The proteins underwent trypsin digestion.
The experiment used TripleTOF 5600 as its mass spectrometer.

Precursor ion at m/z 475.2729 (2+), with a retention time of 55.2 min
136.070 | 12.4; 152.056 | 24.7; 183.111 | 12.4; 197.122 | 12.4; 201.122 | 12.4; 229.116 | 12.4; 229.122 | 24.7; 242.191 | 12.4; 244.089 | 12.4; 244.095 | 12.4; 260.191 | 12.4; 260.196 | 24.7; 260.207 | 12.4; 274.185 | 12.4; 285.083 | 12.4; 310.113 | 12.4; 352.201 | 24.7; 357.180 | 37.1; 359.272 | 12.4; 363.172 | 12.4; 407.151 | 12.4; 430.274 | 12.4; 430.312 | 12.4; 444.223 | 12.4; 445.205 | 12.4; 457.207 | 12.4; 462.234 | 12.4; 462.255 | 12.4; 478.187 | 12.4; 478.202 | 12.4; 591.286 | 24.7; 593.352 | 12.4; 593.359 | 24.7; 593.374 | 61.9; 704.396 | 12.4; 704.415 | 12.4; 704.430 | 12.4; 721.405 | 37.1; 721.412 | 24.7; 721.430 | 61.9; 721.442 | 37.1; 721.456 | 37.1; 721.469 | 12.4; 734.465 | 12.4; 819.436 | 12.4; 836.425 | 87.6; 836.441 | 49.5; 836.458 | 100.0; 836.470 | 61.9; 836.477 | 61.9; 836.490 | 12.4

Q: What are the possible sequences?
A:
1) LDQYAVLK	almost certain

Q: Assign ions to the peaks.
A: y7 (836.458), y6 (721.430), b3 (357.180), y2 (260.196), b5 (591.286), y5 (593.359), a2 (201.122), b2 (229.116), y3 (359.272), internal QYA (363.172), y4 (430.312), y6-17 (704.396), y7-17 (819.436)